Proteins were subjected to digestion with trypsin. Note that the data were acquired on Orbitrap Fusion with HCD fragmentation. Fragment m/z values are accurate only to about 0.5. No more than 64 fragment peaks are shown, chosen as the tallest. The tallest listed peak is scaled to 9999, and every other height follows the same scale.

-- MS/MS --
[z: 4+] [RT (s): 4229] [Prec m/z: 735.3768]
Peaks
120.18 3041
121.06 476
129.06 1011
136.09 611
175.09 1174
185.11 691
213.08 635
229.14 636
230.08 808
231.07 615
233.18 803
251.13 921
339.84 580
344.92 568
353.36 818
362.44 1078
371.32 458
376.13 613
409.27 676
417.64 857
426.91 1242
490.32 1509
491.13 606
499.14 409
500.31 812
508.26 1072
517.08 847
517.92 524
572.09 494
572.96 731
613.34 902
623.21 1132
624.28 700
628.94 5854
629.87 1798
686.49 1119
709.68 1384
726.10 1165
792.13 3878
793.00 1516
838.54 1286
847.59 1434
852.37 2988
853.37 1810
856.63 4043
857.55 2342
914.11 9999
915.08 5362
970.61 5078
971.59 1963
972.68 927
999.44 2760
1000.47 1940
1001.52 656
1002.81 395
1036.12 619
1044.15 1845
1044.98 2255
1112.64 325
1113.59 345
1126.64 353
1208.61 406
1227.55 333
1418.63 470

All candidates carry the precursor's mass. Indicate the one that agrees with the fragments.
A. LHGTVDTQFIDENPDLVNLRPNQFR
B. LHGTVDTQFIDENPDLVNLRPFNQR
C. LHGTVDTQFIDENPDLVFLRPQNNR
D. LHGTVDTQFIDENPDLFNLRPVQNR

Choice D (LHGTVDTQFIDENPDLFNLRPVQNR). Matched b and y ions stand at 22 for A, 23 for B, 22 for C and 25 for D.

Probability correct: 0.99
Ion assignments:
175.09 y1
613.34 y5
628.94 y10(2+)
686.49 y11(2+)
792.13 y13(2+)
856.63 y14(2+)
914.11 y15(2+)
970.61 y16(2+)
1044.15 y17(2+)
251.13 b2
409.27 b4
508.26 b5
623.21 b6
852.37 b8
426.91 b8(2+)
999.44 b9
500.31 b9(2+)
1112.64 b10
1227.55 b11
1126.64 y9-17
726.10 y12-18(2+)
847.59 y14-18(2+)
233.18 b2-18
490.32 b5-18 or y12(3+)
120.18 imm. F
853.37 b8 M+1
1000.47 b9 M+1